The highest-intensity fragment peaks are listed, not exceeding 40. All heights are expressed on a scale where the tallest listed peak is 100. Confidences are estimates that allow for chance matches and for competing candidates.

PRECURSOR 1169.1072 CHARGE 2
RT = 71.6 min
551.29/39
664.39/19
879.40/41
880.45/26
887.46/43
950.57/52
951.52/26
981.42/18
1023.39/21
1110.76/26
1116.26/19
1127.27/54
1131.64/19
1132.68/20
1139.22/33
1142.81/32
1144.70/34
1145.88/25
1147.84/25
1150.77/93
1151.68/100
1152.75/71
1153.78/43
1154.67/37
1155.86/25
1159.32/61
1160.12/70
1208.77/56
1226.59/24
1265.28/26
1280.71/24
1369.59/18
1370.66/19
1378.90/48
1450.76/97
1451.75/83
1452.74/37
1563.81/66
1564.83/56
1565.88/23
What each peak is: 551.29 is y5; 664.39 is y6; 879.40 is y8; 950.57 is y9; 1450.76 is y14; 1563.81 is y15; 887.46 is b9; 1369.59 is b14-H2O; 1370.66 is b14-NH3; 1131.64 is y22-H2O++ or a12; 1160.12 is prec-H2O++; 880.45 is y8 M+1; 951.52 is y9 M+1; 1451.75 is y14 M+1; 1564.83 is y15 M+1
Best match: GDLSTSNVIGNTDIASQISLGFK
Reliability: 0.90
Could also be: none found
Modifications: none; Chemical formula: C100H165N27O37; Calculated mass: 2336.1860 Da; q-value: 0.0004

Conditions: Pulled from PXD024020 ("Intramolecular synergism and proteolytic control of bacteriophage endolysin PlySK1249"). Organisms in this study: Streptococcus agalactiae FSL S3-026 and Streptococcus dysgalactiae subsp. equisimilis SK1249. Proteins were cut into peptides with trypsin. Fragment m/z values are accurate only to about 0.5.